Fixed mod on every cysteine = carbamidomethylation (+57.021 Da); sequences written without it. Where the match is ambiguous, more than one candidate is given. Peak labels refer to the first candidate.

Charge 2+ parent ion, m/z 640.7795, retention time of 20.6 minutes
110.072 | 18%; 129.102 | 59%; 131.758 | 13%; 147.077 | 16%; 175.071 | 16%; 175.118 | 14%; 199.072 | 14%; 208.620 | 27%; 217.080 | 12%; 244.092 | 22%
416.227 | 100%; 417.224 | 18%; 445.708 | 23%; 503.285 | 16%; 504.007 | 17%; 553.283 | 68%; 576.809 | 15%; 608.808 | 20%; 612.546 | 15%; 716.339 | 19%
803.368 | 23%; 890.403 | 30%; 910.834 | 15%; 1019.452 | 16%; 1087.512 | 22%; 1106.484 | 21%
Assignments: 110.072 is imm H | 147.077 is a2 | 175.071 is b2 | 175.118 is y1 | 199.072 is internal SE-H2O | 217.080 is internal SE | 244.092 is b3-H2O | 416.227 is y4 | 445.708 is y8++ | 553.283 is y5 | 716.339 is y6 | 803.368 is y7 | 890.403 is y8 | 1019.452 is y9 | 1106.484 is y10
Candidate sequences:
1) SSSESSYHGPSR (confidence 99%)
PTMs: none
Theoretical neutral mass: 1279.5429 Da
Share of listed intensity explained: 64%
Protein: FYVE, RhoGEF and PH domain-containing protein 5 (FGD5, Q6ZNL6)
Organism: Homo sapiens
Observed mass: 1279.544 Da
Residues the ladder does not order: G9-S11

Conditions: The sample comes from Homo sapiens. Sample details: run type: fraction series; material: kidney cortex biopsy, pooled; fraction: gel slice 05. Peptides were produced with trypsin as the protease. Acquired on Q Exactive HF.